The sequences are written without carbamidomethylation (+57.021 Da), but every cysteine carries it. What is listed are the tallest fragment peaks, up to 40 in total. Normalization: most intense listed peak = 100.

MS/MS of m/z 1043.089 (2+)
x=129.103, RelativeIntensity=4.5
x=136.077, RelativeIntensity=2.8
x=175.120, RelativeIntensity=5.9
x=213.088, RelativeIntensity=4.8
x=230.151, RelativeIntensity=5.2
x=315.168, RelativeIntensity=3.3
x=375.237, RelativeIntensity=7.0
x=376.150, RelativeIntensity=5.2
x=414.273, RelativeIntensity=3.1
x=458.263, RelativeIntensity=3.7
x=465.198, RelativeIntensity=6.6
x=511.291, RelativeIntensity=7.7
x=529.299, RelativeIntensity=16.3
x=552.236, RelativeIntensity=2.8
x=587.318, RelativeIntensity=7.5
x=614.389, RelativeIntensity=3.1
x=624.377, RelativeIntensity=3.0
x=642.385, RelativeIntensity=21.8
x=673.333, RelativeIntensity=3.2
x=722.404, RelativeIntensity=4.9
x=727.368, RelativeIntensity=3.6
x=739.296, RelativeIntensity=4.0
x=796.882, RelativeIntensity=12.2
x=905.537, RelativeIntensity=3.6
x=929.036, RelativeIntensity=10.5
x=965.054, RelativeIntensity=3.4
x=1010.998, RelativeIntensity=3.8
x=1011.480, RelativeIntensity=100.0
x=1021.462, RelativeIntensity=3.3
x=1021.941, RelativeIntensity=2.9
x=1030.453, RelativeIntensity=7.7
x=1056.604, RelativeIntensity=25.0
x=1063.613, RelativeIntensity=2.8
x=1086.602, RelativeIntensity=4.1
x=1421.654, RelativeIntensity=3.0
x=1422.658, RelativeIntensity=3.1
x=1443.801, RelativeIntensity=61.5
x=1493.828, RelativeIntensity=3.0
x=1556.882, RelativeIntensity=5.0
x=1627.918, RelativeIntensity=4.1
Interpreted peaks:
mz,ion
175.120,y1
213.088,int(PD)
230.151,int(TK)
315.168,int(NSL)
375.237,y3
414.273,int(TKAI)
458.263,b4
511.291,b5-H2O
529.299,b5
587.318,y5
614.389,a6
624.377,b6-H2O
642.385,b6
722.404,y13++
929.036,y17++
1056.604,b10
1086.602,y10
1443.801,y13
1556.882,y14
1627.918,y15
Top candidate: IDTKAIPLFGNSLKPDSLR (confidence 99%)
Modifications: none
Chemical formula: C94H157N25O28
Explained intensity: 53%
Precursor neutral mass: 2084.163 Da
Residues whose order the peaks leave open: I1-D2, T3-K4, P7-F9, N11-K14, P15-D16, S17-L18

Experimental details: Organism(s): Homo sapiens. Protease used: trypsin. MS/MS fragmentation: HCD.